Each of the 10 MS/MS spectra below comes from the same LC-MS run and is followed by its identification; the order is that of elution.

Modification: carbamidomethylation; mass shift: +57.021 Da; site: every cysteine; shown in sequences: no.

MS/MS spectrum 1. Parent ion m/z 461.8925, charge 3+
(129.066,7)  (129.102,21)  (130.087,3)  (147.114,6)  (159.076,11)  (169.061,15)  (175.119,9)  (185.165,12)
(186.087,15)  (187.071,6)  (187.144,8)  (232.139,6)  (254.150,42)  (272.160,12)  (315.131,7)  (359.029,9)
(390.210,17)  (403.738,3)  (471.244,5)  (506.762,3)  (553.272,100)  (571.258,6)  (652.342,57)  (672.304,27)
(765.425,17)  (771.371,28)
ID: GQDAAGIVTSHDGR (very high, 99%)
Elemental formula: C55H90N20O22
Error: +1.3 ppm
Matched peaks: y(7) 771.371, y(6) 672.304, b(2) 186.087, b(2)-NH3 169.061, y(1) 175.119, int QDA 315.131, y(2) 232.139, y(5) 571.258, y(9)++ 471.244, y(10)++ 506.762

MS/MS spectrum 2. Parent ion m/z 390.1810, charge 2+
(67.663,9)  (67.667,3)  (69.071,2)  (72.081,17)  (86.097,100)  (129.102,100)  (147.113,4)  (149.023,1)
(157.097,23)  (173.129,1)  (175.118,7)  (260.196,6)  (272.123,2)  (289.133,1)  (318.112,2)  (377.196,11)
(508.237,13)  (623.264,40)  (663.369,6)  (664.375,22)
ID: GVDMAMR (very high, 99%)
Elemental formula: C30H54N10O10S2
Error: +1.1 ppm
Matched peaks: a(2) 129.102, y(5) 623.264, b(2) 157.097, imm(V) 72.081, y(4) 508.237, y(3) 377.196, y(1) 175.118, b(3) 272.123, int DMA 318.112, y(2)-NH3 289.133

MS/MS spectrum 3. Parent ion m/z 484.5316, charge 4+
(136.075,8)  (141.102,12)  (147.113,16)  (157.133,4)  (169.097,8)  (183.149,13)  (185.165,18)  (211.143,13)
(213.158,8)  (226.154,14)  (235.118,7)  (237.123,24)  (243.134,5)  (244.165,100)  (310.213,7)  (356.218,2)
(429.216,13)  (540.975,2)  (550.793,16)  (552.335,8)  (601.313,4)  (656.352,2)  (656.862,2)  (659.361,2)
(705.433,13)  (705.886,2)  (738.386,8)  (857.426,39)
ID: APLVLEIVPHKHEIDPK (high, 90%)
Elemental formula: C90H147N23O24
Error: -0.8 ppm
Matched peaks: y(2) 244.165, int LV-CO 185.165, y(9)++ 550.793, y(1) 147.113, y(2)-H2O 226.154, int PL-CO 183.149, int PL 211.143, a(2) 141.102, b(2) 169.097, int LV 213.158, y(6) 738.386, int PLVLE 552.335, int PLV 310.213, int PH 235.118, int LE 243.134, y(5) 601.313, int LEI 356.218, y(11)++ 656.862

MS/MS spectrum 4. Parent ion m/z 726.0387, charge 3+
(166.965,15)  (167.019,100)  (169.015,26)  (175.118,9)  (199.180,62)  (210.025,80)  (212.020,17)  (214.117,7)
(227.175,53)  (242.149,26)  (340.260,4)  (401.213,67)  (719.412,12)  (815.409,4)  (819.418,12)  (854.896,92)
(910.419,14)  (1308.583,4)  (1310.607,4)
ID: LILQPTAEANFYGKNDPER (high, 90%)
Elemental formula: C97H150N26O31
Error: -0.8 ppm
Matched peaks: y(15)++ 854.896, y(3) 401.213, a(2) 199.180, b(2) 227.175, int LQ 242.149, y(16)-NH3++ 910.419, y(1) 175.118, y(11) 1310.607, b(3) 340.260

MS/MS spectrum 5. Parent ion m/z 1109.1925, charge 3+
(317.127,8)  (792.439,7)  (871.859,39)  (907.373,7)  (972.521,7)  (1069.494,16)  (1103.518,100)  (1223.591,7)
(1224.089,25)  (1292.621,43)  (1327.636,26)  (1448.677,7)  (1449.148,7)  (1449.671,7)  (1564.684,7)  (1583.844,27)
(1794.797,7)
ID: MNALNQAHCEACRADAPKVTDEELAELIR (high, 90%)
Elemental formula: C136H225N43O48S3
Error: -2.8 ppm
Matched peaks: precursor-NH3+++ 1103.518, b(15)++ 871.859, y(14) 1583.844, y(23)++ 1327.636, b(19)++ 1069.494, b(3) 317.127, y(14)++ 792.439, y(8) 972.521, y(21)++ 1223.591, y(25)++ 1448.677, b(16)++ 907.373

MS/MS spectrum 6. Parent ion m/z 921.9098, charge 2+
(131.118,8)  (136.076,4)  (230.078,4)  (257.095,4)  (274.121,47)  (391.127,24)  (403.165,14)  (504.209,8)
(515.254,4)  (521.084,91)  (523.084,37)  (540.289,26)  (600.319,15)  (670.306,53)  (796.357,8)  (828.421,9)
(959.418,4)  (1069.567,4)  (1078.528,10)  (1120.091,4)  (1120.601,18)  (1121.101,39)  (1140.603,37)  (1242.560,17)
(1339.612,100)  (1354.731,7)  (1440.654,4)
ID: ICETPPWYGNYEWK (high, 90%)
Elemental formula: C87H115N19O24S
Error: -1.8 ppm
Matched peaks: y(10) 1339.612, y(10)++ 670.306, b(2) 274.121, int CET 391.127, y(9) 1242.560, b(3) 403.165, y(6) 796.357, b(4) 504.209, imm(Y) 136.076, y(7) 959.418, y(11) 1440.654

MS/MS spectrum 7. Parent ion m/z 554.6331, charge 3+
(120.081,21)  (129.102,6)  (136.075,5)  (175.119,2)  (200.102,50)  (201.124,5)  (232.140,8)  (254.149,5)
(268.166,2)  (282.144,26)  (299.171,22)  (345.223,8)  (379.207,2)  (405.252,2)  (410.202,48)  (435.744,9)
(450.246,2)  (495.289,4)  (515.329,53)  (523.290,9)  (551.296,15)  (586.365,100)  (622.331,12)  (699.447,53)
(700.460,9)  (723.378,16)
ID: QGDIIELGITATAFGR (high, 85%)
Elemental formula: C73H120N20O24
Error: -0.6 ppm
Matched peaks: imm(F) 120.081, y(7) 723.378, y(5) 551.296, y(6) 622.331, y(2) 232.140, y(4) 450.246, y(3) 379.207, y(1) 175.119

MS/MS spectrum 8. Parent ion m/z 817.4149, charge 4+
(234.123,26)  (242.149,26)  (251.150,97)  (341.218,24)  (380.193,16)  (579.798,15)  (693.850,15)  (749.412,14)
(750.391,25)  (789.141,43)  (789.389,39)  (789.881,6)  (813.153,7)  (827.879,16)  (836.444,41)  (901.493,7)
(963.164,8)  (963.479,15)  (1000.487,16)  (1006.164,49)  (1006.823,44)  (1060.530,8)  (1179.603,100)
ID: LHETLQELGHLDLIVCGFMSHSSVSTTVR (high, 85%)
Elemental formula: C141H228N40O45S2
Error: +2.5 ppm
Matched peaks: b(2) 251.150, y(27)+++ 1006.164, y(28)++++ 789.141, y(8) 836.444, y(28)++++ M+1 789.389, int LQ 242.149, b(13)++ 750.391, b(3) 380.193, y(15)++ 827.879, b(10)++ 579.798, b(12)++ 693.850, y(7) 749.412, y(10) 1060.530, y(26)+++ 963.164, precursor-NH3++++ 813.153

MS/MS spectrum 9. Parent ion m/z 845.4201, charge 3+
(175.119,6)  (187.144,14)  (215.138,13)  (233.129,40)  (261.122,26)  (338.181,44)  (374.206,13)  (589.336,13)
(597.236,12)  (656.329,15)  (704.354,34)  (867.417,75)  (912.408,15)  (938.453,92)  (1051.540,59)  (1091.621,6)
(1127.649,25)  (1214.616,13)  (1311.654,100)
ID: YAQALSDYPLTPYLAYDELTAR (high, 90%)
Elemental formula: C117H172N26O37
Error: +0.3 ppm
Matched peaks: y(11) 1311.654, y(8) 938.453, y(7) 867.417, y(9) 1051.540, int YP-CO 233.129, y(6) 704.354, int YP 261.122, y(11)++ 656.329, b(8) 912.408, int LT-CO 187.144, y(5) 589.336, y(10) 1214.616, int LT 215.138, int YPL 374.206, y(1) 175.119

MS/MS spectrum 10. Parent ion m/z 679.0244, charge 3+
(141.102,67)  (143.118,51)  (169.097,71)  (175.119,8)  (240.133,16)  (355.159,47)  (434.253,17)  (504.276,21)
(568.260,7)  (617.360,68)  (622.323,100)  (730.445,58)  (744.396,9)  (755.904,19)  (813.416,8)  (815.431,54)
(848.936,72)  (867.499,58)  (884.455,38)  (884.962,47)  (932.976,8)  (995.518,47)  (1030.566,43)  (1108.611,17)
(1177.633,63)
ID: GLPAADFSVFYHLLSIER (very high, 99%)
Elemental formula: C96H143N23O26
Error: -3.0 ppm
Matched peaks: y(16)+++ 622.323, y(14)++ 848.936, int PA 169.097, y(5) 617.360, int PA-CO 141.102, y(9) 1177.633, y(6) 730.445, y(7) 867.499, a(2) 143.118, y(15)++ M+1 884.962, int PAAD 355.159, y(8) 1030.566, y(15)++ 884.455, y(4) 504.276, y(12)++ 755.904, y(7)++ 434.253, int PAA 240.133, y(1) 175.119, y(13)++ 813.416, y(16)++ 932.976

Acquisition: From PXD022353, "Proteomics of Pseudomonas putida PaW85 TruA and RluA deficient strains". The material is from Pseudomonas putida KT2440. Sample details: strain: PaW85 (KT2440 isogenic); material: whole cells; genotype: rluA deletion; medium: M9 glucose + casamino acids; time: mid-log phase. Digestion enzyme: trypsin. The data come from LTQ Orbitrap XL.